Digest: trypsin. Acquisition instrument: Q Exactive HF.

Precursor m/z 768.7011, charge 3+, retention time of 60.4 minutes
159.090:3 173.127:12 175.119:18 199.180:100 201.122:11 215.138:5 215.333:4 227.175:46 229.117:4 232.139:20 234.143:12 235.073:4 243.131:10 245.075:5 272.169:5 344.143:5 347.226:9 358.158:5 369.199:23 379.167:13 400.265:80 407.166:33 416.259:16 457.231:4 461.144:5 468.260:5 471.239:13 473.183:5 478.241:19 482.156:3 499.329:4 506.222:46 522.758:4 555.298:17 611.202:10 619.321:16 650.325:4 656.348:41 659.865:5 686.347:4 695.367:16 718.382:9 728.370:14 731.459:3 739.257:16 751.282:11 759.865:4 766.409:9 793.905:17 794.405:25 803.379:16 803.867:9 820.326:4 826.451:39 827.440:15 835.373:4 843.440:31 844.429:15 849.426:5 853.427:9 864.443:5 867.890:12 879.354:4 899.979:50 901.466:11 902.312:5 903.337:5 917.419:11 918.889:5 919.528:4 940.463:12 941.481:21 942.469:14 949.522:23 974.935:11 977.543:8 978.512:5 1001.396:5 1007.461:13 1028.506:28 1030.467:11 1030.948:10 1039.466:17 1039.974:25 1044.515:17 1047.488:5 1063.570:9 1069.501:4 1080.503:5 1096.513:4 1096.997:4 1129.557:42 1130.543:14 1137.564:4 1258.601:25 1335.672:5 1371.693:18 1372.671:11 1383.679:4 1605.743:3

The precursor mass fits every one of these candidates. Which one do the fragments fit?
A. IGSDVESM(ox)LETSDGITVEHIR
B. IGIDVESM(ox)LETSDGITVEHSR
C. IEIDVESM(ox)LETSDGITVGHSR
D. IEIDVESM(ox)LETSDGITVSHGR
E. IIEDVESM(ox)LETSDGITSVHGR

E, IIEDVESM(ox)LETSDGITSVHGR.

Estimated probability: 0.90
Peak identities:
199.180 a2
227.175 b2
1129.557 y11
656.348 y6
826.451 y8
1028.506 y10
1039.974 y19 2+ isotope
1258.601 y12
369.199 y3
941.481 y9
232.139 y2
175.119 y1
1371.693 y13
555.298 y5
1039.466 y19 2+
803.379 y15 2+
471.239 b4
867.890 y16 2+
974.935 y18 2+
917.419 y17 2+
1030.467 y19-H2O 2+
1030.948 y19-NH3 2+
358.158 IED internal
468.260 y4
344.143 EDV internal
686.347 y13 2+
457.231 IEDV internal
759.865 y14 2+
1605.743 y15